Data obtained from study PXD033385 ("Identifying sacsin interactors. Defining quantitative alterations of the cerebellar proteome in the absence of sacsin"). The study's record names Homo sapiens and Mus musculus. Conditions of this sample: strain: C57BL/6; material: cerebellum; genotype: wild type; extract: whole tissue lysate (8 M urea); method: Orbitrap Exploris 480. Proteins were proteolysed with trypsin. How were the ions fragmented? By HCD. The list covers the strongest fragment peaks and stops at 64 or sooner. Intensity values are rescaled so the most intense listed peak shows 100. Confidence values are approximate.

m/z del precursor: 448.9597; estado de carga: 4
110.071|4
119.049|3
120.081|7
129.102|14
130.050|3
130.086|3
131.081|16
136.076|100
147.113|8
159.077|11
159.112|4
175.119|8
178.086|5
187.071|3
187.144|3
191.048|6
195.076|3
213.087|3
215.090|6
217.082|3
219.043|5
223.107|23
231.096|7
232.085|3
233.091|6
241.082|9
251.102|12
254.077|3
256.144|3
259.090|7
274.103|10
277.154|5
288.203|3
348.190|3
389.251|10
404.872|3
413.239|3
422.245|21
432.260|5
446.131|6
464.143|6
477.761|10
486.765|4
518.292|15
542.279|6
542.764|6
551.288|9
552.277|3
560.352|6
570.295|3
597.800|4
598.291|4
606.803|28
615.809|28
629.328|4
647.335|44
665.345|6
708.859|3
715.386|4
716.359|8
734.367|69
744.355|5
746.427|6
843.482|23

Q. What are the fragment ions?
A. {"129.102": "y1-H2O", "130.086": "y1-NH3", "131.081": "a2", "147.113": "y1", "159.077": "b2", "274.103": "b3", "413.239": "y6-H2O^2+", "422.245": "y6^2+", "432.260": "y3", "446.131": "b5-H2O", "464.143": "b5", "477.761": "y7-H2O^2+", "486.765": "y7^2+", "542.279": "y8-H2O^2+", "551.288": "y8^2+", "560.352": "y4", "606.803": "y9-H2O^2+", "615.809": "y9^2+", "665.345": "y10^2+", "708.859": "y11^2+", "746.427": "y5", "843.482": "y6"}

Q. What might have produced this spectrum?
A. SADCSVEEEPWKREK
ID confidence: 99%

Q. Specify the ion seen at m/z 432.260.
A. m/z 432.260: y3, the last 3 residues (REK), charge 1+.

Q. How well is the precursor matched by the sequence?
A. Calculated m/z: 448.9597; error: 0.0 ppm.